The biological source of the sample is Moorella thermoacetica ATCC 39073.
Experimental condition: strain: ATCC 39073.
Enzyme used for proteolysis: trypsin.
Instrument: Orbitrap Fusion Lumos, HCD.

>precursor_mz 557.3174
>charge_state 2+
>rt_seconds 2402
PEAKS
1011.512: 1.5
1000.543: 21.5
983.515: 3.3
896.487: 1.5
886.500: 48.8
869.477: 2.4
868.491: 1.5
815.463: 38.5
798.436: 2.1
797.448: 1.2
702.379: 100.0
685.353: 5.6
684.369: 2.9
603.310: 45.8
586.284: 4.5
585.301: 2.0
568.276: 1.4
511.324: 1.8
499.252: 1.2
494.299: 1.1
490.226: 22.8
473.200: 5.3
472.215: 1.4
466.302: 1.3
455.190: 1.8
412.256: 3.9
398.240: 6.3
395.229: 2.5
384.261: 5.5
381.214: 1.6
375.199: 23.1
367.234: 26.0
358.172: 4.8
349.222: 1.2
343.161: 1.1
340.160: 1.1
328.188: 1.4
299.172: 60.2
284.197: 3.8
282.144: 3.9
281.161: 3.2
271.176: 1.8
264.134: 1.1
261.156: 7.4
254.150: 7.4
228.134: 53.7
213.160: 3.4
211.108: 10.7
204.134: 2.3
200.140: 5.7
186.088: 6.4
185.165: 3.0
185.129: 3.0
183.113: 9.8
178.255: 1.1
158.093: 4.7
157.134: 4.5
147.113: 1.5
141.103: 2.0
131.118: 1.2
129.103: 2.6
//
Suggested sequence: INAIVLDNGGK
Confidence: 0.99
Modified residues: none
Precursor mass error: +1.1 ppm
Share of listed intensity explained: 90%
Backbone bonds with an ion: 10 of 10
Identified fragments:
y7+: 702.379
b3+: 299.172
b2+: 228.134
y9+: 886.500
y6+: 603.310
y8+: 815.463
y4+: 375.199
y5+: 490.226
y10+: 1000.543
b2-NH3+: 211.108
y3+: 261.156
internal-NA: 186.088
internal-NAIV: 398.240
a2+: 200.140
y7-NH3+: 685.353
a4+: 384.261
y5-NH3+: 473.200
y4-NH3+: 358.172
internal-NA-CO: 158.093
y6-NH3+: 586.284
internal-AI-CO: 157.134
b4+: 412.256
b3-NH3+: 282.144
internal-AIV: 284.197
internal-IV: 213.160
y10-NH3+: 983.515
b3-H2O+: 281.161
internal-AI: 185.129
internal-IV-CO: 185.165
y7-H2O+: 684.369
y1-H2O+: 129.103
b4-NH3+: 395.229
y9-NH3+: 869.477
y2+: 204.134
y8-NH3+: 798.436
y6-H2O+: 585.301
a3+: 271.176
b5+: 511.324
y9-H2O+: 868.491
y1+: 147.113
internal-VLD: 328.188
y5-H2O+: 472.215
y8-H2O+: 797.448
internal-LDN: 343.161
b5-NH3+: 494.299